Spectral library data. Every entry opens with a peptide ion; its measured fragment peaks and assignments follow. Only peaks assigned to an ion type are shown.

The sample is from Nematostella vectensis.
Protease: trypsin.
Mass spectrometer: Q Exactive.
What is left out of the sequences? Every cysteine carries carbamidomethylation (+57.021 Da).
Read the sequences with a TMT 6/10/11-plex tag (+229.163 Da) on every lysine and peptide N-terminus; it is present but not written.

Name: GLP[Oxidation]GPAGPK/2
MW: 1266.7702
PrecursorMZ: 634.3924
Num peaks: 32
141.102 1 int. PA-CO
155.081 1 int. GP
169.096 2 int. PA
171.076 4 int. P[Oxidation]G
226.118 2 int. GPA
230.169 49 tag ion
259.196 5 a1
268.128 2 int. P[Oxidation]GP
287.190 50 b1
339.165 4 int. P[Oxidation]GPA
372.279 59 a2
376.274 9 y1
378.233 2 y6++
396.186 5 int. P[Oxidation]GPAG
400.274 76 b2
473.327 32 y2
491.300 3 y8++
493.241 2 int. P[Oxidation]GPAGP
512.336 1 y3-H2O
513.322 5 b3
530.348 36 y3
601.385 6 y4
625.386 3 prec-H2O++
667.395 1 b5
698.437 28 y5
710.439 6 a6
738.432 9 b6
755.458 13 y6
767.457 1 a7
795.453 10 b7
868.505 100 y7
981.589 4 y8
Confidence: highly likely

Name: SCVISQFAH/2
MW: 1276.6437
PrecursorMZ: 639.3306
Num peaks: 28
101.071 6 imm. Q
110.071 60 imm. H
120.081 28 imm. F
133.043 2 imm. C(cam)
156.076 100 y1
201.123 1 int. IS
209.102 6 y2-H2O
216.097 6 int. SQ
227.113 20 y2
230.169 28 tag ion
289.206 1 a1
317.201 4 b1
363.164 1 int. SQF
374.180 3 y3
449.233 2 a2
477.231 9 b2
548.304 10 a3
576.299 25 b3
661.388 3 a4
689.382 16 b4
748.418 1 a5
758.401 5 b5-H2O
776.414 9 b5
876.477 3 a6
886.461 5 b6-H2O
904.472 10 b6
1023.548 1 a7
1051.543 3 b7
Confidence: almost certain